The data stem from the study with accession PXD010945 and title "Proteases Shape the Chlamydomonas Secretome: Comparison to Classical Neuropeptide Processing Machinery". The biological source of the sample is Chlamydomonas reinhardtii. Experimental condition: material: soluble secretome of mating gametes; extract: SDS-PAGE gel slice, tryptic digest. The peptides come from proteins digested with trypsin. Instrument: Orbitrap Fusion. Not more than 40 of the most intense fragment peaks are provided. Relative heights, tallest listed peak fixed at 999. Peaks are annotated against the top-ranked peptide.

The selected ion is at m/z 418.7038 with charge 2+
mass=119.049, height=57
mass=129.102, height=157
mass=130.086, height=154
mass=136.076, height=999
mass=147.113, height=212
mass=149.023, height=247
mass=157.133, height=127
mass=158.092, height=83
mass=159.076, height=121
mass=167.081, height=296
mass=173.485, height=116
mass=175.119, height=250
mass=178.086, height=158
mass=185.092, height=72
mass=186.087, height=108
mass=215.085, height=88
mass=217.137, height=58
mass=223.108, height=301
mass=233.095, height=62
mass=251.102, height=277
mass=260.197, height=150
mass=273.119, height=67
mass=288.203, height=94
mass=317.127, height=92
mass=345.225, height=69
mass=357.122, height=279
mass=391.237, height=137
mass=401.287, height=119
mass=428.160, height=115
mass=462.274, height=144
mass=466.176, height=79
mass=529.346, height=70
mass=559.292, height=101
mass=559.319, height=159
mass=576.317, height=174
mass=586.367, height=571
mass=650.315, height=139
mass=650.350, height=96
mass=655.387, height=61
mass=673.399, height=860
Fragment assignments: 147.113 y1+ +K, 260.197 y2+ +I, 391.237 y3+ +M, 462.274 y4+ +A, 576.317 y5+ +N, 129.102 y1-H2O+, 130.086 y1-NH3+, 559.292 y5-NH3+, 357.122 b3-H2O+, 428.160 b4-H2O+, 233.095 a2+, 317.127 internal MNA
Matches:
* EMNAMIK	secure
Mods: none
Elemental formula: C34H61N9O11S2
Calculated monoisotopic mass: 835.3932 Da
Cleavages seen: 5 of 6
From protein: Aminotransferase class I/classII large domain-containing protein (CHLRE_17g734200v5, A8IW39)
Measured neutral mass: 835.393 Da